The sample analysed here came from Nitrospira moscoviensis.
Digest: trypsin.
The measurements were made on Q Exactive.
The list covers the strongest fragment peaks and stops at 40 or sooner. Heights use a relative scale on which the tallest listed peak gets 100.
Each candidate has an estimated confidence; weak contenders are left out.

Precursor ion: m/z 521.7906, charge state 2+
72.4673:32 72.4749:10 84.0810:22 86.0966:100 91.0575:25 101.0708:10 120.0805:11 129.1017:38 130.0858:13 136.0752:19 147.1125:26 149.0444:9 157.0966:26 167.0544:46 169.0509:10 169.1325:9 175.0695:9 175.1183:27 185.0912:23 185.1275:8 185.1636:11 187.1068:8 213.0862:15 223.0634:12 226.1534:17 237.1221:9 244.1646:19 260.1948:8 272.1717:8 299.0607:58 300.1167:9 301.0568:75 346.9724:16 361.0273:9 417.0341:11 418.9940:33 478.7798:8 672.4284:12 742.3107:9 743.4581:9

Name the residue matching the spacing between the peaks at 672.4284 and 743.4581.
A residue mass of 71.0371, that of alanine (A), matches the observed gap of 71.0297.

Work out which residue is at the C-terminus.
Lysine, written K.

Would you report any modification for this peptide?
The answer is no.

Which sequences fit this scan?
SPDAALEVIK
Match probability: 0.99

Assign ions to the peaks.
y1	147.1125
y2	260.1948
y6	672.4284
y7	743.4581
b2	185.0912
b3	300.1167
y1-H2O	129.1017
y1-NH3	130.0858
a2	157.0966
Imm-K-NH3	84.0810
Imm-L/I	86.0966

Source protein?
Putative Transcriptional regulator, Crp/Fnr family (NITMOv2_3199, A0A0K2GF65), residues 114 to 123.

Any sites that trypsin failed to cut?
Missed sites: 0.

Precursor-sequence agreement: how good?
A theoretical m/z of 521.7926 puts the error at -3.8 ppm.